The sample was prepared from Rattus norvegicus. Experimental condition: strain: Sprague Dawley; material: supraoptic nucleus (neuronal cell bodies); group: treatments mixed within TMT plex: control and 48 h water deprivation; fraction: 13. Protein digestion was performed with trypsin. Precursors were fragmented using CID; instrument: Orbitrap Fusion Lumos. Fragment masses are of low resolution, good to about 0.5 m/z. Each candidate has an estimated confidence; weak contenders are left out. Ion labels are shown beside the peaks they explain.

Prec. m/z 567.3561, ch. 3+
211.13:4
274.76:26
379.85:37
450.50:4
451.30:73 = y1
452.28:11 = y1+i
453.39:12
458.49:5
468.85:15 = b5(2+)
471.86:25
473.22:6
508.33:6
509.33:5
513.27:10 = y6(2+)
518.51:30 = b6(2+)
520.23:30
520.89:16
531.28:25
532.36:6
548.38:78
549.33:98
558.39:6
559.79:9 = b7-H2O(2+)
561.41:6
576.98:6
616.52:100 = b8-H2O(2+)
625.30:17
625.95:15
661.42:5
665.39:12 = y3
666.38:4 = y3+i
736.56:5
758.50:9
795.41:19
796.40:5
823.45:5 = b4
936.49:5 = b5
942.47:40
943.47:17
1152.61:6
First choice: [TMTpro]-EEIFLVTLK[TMTpro]
Probability: 0.85
Other possibilities: none of these 0.15
PTMs: a TMTpro tag on the N-terminus and a TMTpro tag on K9
Elemental formula: C68[13C]14H136N12[15N]4O21
Precursor error: +2.8 ppm
Share of listed intensity explained: 34%
Bond coverage: 5 of 8
From protein: Zinc-alpha-2-glycoprotein (Azgp1, Q63678)
Species: Rattus norvegicus